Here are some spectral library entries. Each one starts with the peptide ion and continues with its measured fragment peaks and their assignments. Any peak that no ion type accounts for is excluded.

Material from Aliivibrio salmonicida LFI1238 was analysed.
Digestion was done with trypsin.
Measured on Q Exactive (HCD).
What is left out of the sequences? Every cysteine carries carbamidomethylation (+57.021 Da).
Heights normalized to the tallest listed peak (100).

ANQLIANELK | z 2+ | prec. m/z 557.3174
84.0449	28	immonium E-H2O
84.0813	36	immonium K-NH3
86.0969	100	immonium L/I
87.0558	8	immonium N
101.0713	95	immonium Q
102.0553	7	immonium E
129.1023	33	y1-H2O
130.0863	16	y1-NH3
147.1127	31	y1
158.0924	8	a2
169.0607	31	b2-NH3
186.0872	60	b2
214.1549	10	int QL-CO
226.0819	10	int NE-H2O
242.1497	7	int QL
243.1086	16	int NQ
244.0927	13	int NE
260.1966	26	y2
297.1191	27	b3-NH3
314.1455	45	b3
315.1299	22	int ANE
371.2282	8	y3-H2O
410.2021	9	b4-NH3
427.2292	11	b4
428.2123	13	int IANE
455.7710	20	y8-H2O(2+)
503.2824	16	y4
574.3192	53	y5
687.4027	48	y6
800.4867	18	y7
Est. probability: 99%

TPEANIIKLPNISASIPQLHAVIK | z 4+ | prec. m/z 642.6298
199.1075	28	b2
200.1392	12	int NI-CO
209.1029	8	int HA
212.1027	39	int PN
226.1183	26	int PQ
227.1024	16	int PE
228.0972	11	int SAS-H2O
228.1340	9	int NI
246.1082	8	int SAS
260.1967	12	y2
298.1393	13	int PEA
308.1713	12	int HAV
310.1392	8	b3-H2O
322.1872	8	int LHA
325.1866	23	int LPN
328.1500	15	b3
339.2024	11	int IPQ
399.1869	9	b4
412.1822	8	int PEAN
421.2551	15	int LHAV
430.3019	14	y4
453.2815	75	y8(2+)
476.2616	9	int PQLH
513.2301	15	b5
525.2667	11	int PEANI
547.2983	22	int PQLHA
567.3613	25	y5
596.3407	9	b11(2+)
598.3193	9	a6
626.3138	22	b6
646.3667	34	int PQLHAV
680.4447	26	y6
739.3972	11	b7
808.5034	10	y7
905.5558	100	y8
980.5759	10	b9
1105.6730	8	y10
1263.7407	7	y12
Est. probability: 99%

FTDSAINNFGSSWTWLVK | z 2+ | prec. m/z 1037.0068
147.1127	52	y1
159.0915	46	immonium W
203.0661	18	int DS
221.1283	43	a2
231.1126	28	b2-H2O
246.1810	62	y2
249.1231	50	b2
256.0925	54	int DSA-H2O
274.1033	33	int DSA
286.1031	42	int TDS-H2O
288.1339	44	int WT
300.1704	22	int WL
304.1136	28	int TDS
346.1394	40	b3-H2O
359.2648	60	y3
364.1497	39	b3
375.1497	32	int TDSA
401.2180	22	int TWL
433.1706	25	b4-H2O
451.1821	24	b4
494.2243	28	a5
504.2086	58	b5-H2O
522.2191	54	b5
545.3443	64	y4
617.2930	20	b6-H2O
646.3914	51	y5
832.4709	22	y6
919.5037	26	y7
1006.5355	23	y8
1063.5560	100	y9
1210.6250	49	y10
1324.6682	36	y11
1421.6887	21	y12-NH3
1438.7113	75	y12
1551.7963	29	y13
1552.7977	30	y13 iso1
Est. probability: 99%